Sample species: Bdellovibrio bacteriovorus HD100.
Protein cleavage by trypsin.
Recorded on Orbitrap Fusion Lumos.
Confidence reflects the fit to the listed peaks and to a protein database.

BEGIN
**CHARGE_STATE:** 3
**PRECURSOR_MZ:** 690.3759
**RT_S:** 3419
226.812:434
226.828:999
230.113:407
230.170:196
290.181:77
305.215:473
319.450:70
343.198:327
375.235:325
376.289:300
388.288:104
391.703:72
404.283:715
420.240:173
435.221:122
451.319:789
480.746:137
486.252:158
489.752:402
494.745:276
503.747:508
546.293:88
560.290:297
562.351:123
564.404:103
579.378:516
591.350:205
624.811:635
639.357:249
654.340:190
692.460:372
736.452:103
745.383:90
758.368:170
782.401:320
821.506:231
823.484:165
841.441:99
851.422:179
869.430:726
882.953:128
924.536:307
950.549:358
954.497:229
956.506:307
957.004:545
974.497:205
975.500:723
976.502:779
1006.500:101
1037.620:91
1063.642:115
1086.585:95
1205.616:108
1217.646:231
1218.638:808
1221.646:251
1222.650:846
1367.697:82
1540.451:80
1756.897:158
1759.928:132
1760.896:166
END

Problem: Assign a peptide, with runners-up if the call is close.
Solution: [+304.2071]-DFSQSHLEEIQK[+304.2071], 0.85 or [+304.2071]-DFSQSHIEEIQK[+304.2071], 0.15
The sequence fits with Ile and with Leu.

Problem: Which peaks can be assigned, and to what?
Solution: whole tag at 305.215 | b1 at 420.240 | y1 at 451.319 | b6-18(2+) at 494.745 | b6(2+) at 503.747 | b7(2+) at 560.290 | y2-17 at 562.351 | y2 at 579.378 | b8(2+) at 624.811 | b3 at 654.340 | y3 at 692.460 | b4 at 782.401 | y4 at 821.506 | a5 at 841.441 | b5-18 at 851.422 | b5 at 869.430 | y5 at 950.549 | b6 at 1006.500 | y6 at 1063.642